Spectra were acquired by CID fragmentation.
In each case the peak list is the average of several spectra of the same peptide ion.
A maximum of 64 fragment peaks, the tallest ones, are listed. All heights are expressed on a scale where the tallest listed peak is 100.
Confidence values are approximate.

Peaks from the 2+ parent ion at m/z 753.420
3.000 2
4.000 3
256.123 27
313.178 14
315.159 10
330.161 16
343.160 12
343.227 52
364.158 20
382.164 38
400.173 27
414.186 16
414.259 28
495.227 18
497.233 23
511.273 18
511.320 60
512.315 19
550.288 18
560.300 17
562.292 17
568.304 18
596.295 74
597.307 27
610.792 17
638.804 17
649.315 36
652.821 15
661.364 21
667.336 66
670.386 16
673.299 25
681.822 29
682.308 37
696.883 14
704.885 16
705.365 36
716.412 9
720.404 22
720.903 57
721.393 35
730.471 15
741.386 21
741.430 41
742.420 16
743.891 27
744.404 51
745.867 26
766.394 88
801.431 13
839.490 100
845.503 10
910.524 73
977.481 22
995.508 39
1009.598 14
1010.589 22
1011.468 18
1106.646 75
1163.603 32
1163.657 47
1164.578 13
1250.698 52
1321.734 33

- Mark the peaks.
  343.227 -> y3 +PVK, 414.259 -> y4 +A, 511.320 -> y5 +P, 839.490 -> y9, 910.524 -> y10 +A, 1009.598 -> y11 +V, 1106.646 -> y12 +P, 1163.657 -> y13 +G, 1250.698 -> y14 +S, 1321.734 -> y15 +A, 661.364 -> y15²⁺, 704.885 -> y16²⁺ +S, 256.123 -> b3 +PSA, 343.160 -> b4 +S, 400.173 -> b5 +G, 497.233 -> b6 +P, 596.295 -> b7 +V, 667.336 -> b8 +A, 766.394 -> b9 +V, 995.508 -> b12 +ASA, 1163.603 -> b14 +PA, 382.164 -> b5-H2O, 649.315 -> b8-H2O, 977.481 -> b12-H2O, 315.159 -> a4, 568.304 -> a7, 744.404 -> p-H2O²⁺, 512.315 -> y5 iso1, 597.307 -> b7 iso1

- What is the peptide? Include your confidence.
  PSASGPVAVASAPAPVK
Conf.: confident, 99%

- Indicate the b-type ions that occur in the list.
  b3, b4, b5, b6, b7, b8, b9, b12 and b14.